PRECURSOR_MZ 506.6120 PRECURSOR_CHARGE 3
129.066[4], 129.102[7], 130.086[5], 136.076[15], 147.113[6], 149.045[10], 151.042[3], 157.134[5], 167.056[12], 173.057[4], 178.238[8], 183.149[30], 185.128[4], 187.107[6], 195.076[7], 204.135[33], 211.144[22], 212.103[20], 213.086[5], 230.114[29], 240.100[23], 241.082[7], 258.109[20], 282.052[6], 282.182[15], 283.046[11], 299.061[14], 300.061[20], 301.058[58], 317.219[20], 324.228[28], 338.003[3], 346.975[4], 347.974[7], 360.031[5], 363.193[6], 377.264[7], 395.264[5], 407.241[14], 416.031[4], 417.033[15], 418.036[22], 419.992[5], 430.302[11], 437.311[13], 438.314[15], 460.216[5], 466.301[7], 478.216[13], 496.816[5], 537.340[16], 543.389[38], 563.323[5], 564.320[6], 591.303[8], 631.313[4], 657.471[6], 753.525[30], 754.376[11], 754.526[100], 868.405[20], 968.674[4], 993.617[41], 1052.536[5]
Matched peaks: y1 +K 147.113 | y3 +TD 363.193 | y4 +D 478.216 | y5 +L 591.303 | y6 +Y 754.376 | y7 +N 868.405 | y9 +AI 1052.536 | b2 +LA 185.128 | b5 +APL 466.301 | b6 +A 537.340 | y1-H2O 129.102 | y1-NH3 130.086 | a2 157.134 | immonium Y 136.076
Shortlist:
1. LAAPLAINYLDTDK (confidence 0.90)
Elemental formula: C69H112N16O22 | Calculated mass: 1516.8137 Da | Precursor mass error: +0.3 ppm | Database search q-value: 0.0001 | Order not fixed by the main ion series: L1-A2, A3-L5, T12-D13

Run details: Species listed for the study: Spodoptera frugiperda and Trichoplusia ni. Sample conditions: strain: High Five; material: cells; extract: tryptic peptides, high pH reversed-phase prefractionated; method: MaxQuant Andromeda peak list, HCD FTMS. The digesting enzyme was trypsin. Peaks come from MaxQuant's processed lists, in which most multiply charged fragments are given as 1+.